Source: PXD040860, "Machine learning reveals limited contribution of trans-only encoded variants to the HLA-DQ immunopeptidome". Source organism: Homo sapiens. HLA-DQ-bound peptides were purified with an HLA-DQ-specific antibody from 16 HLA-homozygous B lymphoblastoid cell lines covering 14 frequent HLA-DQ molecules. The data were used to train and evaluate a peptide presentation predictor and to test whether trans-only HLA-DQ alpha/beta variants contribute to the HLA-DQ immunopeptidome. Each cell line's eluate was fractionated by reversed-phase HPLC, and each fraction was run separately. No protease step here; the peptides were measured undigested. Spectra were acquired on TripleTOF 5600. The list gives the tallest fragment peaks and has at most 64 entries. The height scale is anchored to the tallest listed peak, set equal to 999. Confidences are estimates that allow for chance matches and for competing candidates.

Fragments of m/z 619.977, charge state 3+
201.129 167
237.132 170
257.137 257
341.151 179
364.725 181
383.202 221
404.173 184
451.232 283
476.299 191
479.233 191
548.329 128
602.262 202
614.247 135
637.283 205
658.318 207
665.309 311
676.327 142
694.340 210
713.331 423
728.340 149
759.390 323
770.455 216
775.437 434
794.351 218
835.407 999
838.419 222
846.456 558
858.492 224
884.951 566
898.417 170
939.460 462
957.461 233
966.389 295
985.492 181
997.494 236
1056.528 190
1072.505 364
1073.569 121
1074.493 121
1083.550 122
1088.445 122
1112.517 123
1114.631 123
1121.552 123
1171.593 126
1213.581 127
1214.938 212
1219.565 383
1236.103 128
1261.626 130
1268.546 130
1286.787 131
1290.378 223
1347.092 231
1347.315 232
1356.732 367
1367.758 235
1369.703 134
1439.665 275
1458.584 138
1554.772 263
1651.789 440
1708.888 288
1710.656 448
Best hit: VDVHFDPTTAFRAPDVA
Assignment confidence: 90%
Runners-up: none
Elemental formula: C84H124N22O26
Calculated monoisotopic mass: 1856.9057 Da
Backbone bonds with an ion: 7 of 16
Protein: Agrin (AGRN, O00468)
Location: 1204-1220
Organism: Homo sapiens
Order not shown by the fragments: V1-H4, F5-D6, P7-T9, F11-P14
What each peak is: 775.437: y7+; 846.456: y8+; 451.232: b4+; 713.331: b6+; 1083.550: b10+; 1554.772: b14+; 835.407: b15++; 884.951: b16++; 383.202: y4-H2O+; 1369.703: b12-NH3+; 1651.789: b15-H2O+